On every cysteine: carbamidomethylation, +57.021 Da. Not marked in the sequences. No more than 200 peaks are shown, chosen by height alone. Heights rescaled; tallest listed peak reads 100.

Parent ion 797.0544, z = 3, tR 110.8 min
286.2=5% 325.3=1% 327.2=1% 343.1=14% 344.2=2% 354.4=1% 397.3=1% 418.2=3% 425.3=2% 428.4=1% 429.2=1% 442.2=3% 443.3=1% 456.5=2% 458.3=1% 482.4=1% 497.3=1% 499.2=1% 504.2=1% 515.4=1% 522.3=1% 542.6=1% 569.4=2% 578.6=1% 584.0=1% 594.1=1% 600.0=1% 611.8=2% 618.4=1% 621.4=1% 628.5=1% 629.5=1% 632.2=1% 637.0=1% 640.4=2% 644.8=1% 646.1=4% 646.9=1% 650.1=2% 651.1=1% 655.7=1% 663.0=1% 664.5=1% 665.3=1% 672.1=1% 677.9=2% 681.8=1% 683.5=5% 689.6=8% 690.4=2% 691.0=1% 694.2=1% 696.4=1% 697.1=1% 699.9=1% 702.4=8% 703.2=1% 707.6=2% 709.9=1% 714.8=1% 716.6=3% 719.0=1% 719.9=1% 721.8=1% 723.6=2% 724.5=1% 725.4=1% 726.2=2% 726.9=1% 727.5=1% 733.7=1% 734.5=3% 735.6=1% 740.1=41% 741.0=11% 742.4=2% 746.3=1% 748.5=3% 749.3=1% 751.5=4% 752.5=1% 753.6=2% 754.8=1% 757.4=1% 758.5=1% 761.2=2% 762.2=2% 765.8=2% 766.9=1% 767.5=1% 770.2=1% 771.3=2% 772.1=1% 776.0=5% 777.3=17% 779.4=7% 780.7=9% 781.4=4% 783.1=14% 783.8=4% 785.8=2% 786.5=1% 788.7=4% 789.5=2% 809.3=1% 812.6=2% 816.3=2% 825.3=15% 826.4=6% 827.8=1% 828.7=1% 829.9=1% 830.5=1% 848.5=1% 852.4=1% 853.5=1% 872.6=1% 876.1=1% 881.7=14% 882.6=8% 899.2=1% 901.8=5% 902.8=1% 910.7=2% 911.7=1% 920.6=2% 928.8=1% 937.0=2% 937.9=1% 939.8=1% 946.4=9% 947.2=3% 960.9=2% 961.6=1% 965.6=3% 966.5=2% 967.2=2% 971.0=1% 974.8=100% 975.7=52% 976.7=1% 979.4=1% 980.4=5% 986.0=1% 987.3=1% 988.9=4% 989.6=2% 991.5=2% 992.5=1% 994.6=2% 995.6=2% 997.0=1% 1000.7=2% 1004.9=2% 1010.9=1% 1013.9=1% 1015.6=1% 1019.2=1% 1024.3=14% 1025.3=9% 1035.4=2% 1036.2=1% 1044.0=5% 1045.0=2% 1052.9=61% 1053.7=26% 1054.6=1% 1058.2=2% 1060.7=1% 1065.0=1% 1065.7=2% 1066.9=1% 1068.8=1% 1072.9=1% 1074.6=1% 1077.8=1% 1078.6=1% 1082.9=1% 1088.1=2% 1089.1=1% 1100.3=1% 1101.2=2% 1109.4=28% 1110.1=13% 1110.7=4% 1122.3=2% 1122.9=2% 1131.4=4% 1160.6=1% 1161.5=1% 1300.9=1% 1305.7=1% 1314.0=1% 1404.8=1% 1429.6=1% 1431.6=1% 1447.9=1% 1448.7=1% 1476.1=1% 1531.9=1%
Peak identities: 418.2 is y3 | 751.5 is y6 | 689.6 is y11^2 | 825.3 is y14^2 | 881.7 is y15^2 | 946.4 is y16^2 | 974.8 is y17^2 | 1024.3 is y18^2 | 1052.9 is y19^2 | 702.4 is y19^3 | 1109.4 is y20^2 | 740.1 is y20^3 | 286.2 is b2 | 343.1 is b3 | 442.2 is b4 | 1122.3 is b20^2 | 780.7 is y13-H2O^2 | 443.3 is b4+i | 752.5 is y6+i
Best candidate: (carb)-EIGVGEIASISGRYYSMDRDK (prob. 85%)
Modified residues: carbamylation on the N-terminus | Calculated mass: 2388.1380 Da | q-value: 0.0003 | Protein: 2,3-bisphosphoglycerate-independent phosphoglycerate mutase (gpmI, P39773) | Protein positions: 173-193 | Species: Bacillus subtilis | Precursor neutral mass: 2388.141 Da | Residues the ladder does not order: A8-I10, S11-Y15, S16-D18, R19-D20

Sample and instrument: Species sampled: Bacillus subtilis subsp. subtilis str. 168. Conditions of this sample: strain: 168 trp+; material: cells; extract: Lys-C digest; method: LTQ Orbitrap Elite, CID. Acquired with CID fragmentation. Fragment m/z values are accurate only to about 0.5.